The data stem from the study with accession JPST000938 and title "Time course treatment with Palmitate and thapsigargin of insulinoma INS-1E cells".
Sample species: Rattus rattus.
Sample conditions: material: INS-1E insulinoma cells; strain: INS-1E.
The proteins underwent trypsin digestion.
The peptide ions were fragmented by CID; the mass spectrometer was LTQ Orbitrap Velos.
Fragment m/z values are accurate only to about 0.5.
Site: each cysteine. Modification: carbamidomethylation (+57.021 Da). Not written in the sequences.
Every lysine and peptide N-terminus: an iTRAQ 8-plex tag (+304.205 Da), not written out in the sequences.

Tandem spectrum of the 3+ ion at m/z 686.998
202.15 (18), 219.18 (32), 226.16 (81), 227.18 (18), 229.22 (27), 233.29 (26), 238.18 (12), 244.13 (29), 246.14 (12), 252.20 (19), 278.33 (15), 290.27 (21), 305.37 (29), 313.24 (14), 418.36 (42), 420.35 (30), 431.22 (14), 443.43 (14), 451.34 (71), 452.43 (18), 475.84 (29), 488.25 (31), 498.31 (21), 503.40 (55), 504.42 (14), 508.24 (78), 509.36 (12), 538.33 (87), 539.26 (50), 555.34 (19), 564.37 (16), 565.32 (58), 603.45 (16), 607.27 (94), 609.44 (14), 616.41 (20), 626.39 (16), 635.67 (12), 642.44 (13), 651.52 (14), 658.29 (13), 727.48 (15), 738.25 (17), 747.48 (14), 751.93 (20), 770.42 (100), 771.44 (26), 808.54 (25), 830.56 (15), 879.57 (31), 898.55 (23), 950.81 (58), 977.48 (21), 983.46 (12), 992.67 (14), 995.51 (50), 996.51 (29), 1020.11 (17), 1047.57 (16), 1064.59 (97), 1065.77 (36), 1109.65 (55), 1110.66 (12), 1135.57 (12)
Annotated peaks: 290.27 y2 +DR, 508.24 y3 +W(diox), 607.27 y4 +V, 770.42 y5 +Y, 898.55 y6 +Q, 995.51 y7 +P, 498.31 y7²⁺, 1109.65 y8 +N, 555.34 y8²⁺, 626.39 y10²⁺ +AA, 418.36 b1 +I, 565.32 b2 +M(ox), 808.54 b4 +DQ, 879.57 b5 +A, 1064.59 b7 +AN, 977.48 y7-H2O, 509.36 y3 isotope, 771.44 y5 isotope, 996.51 y7 isotope, 1065.77 b7 isotope, 1110.66 y8 isotope
Assignment: IM(ox)DQAANPQYVW(diox)DR - strong
Molecular formula: C82[13C]7H135N24[15N]O29S
Calculated mass: 2057.9783 Da
Explained intensity: 45%
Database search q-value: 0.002
Precursor neutral mass: 2057.972 Da
Residues whose order the peaks leave open: D3-Q4, D13-R14